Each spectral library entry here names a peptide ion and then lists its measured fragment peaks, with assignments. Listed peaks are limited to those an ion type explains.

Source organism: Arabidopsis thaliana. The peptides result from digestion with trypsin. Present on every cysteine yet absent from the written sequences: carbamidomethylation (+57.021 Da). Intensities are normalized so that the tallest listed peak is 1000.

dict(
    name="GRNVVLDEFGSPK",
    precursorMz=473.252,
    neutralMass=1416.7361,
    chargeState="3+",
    x=[147.112,226.155,229.118,244.165,328.173,331.197,370.212,388.217,399.245,427.240,498.314,526.311,535.287,611.396,639.389,664.327,754.416,779.356,892.443],
    intensity=[181,236,118,697,402,182,100,240,366,804,408,1000,530,116,223,271,217,465,354],
    ann=["y1","y2-H2O","LD internal","y2","b3","y3","y4-H2O","y4","a4","b4","a5","b5","y5","a6","b6","y6","b7","y7","y8"]
)
Certainty: 0.99

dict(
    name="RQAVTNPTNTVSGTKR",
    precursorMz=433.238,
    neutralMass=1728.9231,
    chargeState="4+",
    x=[285.166,328.212,354.196,356.206,427.278,455.273,461.281,482.266,530.790,538.310,548.317,556.321,647.381,670.362,963.536],
    intensity=[137,272,248,796,230,579,348,208,839,551,1000,239,281,540,314],
    ann=["b2","a3","y10+++","b3","a4","b4","y4","y9++","y10++","b5-H2O","y5","b5","y6","b6","y9"]
)
Certainty: 0.99

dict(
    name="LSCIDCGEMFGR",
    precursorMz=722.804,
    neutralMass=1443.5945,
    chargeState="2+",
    x=[173.129,175.120,183.112,201.123,232.139,246.127,248.070,274.121,343.144,361.155,379.208,510.250,696.317,856.344,971.372,1084.452,1244.486],
    intensity=[68,47,51,51,113,273,99,74,335,94,55,141,356,491,1000,413,166],
    ann=["a2","y1","b2-H2O","b2","y2","CI-CO internal","SC internal","CI internal","b3-H2O","b3","y3","y4","y6","y7","y8","y9","y10"]
)
Certainty: 0.99

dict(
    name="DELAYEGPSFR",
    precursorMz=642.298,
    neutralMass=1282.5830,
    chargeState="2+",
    x=[175.119,217.083,245.076,330.167,358.161,429.198,506.275,563.292,692.338,855.399,926.436,1039.517],
    intensity=[96,365,818,75,314,128,82,656,471,1000,783,150],
    ann=["y1","a2","b2","a3","b3","b4","y4","y5","y6","y7","y8","y9"]
)
Certainty: 0.99